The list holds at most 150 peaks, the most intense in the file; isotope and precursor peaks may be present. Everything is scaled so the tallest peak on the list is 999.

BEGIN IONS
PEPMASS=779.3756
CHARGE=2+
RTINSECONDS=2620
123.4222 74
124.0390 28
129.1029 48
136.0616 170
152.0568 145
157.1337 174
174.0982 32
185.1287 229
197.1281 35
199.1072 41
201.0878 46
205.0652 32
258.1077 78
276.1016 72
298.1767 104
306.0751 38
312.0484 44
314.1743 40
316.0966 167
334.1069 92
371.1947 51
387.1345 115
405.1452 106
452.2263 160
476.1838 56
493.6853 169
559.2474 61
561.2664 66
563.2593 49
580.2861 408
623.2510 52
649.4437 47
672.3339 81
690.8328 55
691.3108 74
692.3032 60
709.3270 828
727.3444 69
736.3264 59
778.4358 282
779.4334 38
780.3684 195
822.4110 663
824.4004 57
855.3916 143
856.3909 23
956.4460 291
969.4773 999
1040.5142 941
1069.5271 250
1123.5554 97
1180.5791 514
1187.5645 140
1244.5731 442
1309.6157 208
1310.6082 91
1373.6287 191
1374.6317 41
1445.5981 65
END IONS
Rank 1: IAEGM[+15.9949]AFIEQRNY (prob. 99%)
Mods: oxidation on M5
Elemental formula: C68H104N18O22S
Backbone bonds with an ion: 9 of 12
Protein: Tyrosine-protein kinase HCK (HCK, P08631)
Neutral mass: 1556.737 Da
Peak labels: a2 at 157.1337, b2 at 185.1287, internal-AE at 201.0878, internal-GM[+15.9949] at 205.0652, internal-EQ at 258.1077, internal-GM[+15.9949]A at 276.1016, b3 at 314.1743, internal-EGM[+15.9949]-H2O at 316.0966, internal-EGM[+15.9949] at 334.1069, b4 at 371.1947, internal-AEGM[+15.9949] at 405.1452, y3 at 452.2263, y4-NH3 at 563.2593, y4 at 580.2861, b7-CH4SO at 672.3339, y5-H2O at 691.3108, y5-NH3 at 692.3032, y5 at 709.3270, b7 at 736.3264, y6 at 822.4110, y7 at 969.4773, y8 at 1040.5142, y9-CH4SO at 1123.5554, y10-CH4SO at 1180.5791, y9 at 1187.5645, y10 at 1244.5731, y11-CH4SO at 1309.6157, y11-CH4SO iso1 at 1310.6082, y11 at 1373.6287, y11 iso1 at 1374.6317

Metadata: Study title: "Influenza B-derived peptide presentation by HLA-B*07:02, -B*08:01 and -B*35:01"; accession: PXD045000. The sample originates from Homo sapiens. Sample details: strain: C1R.B*35:01; material: B-lymphoblastoid cells; genotype: transfected with HLA-B*35:01; treatment: uninfected; extract: HLA class I peptides immunopurified with W6/32 antibody; fraction: pool 3. These peptides were analyzed without prior protease digestion. Run on Q Exactive.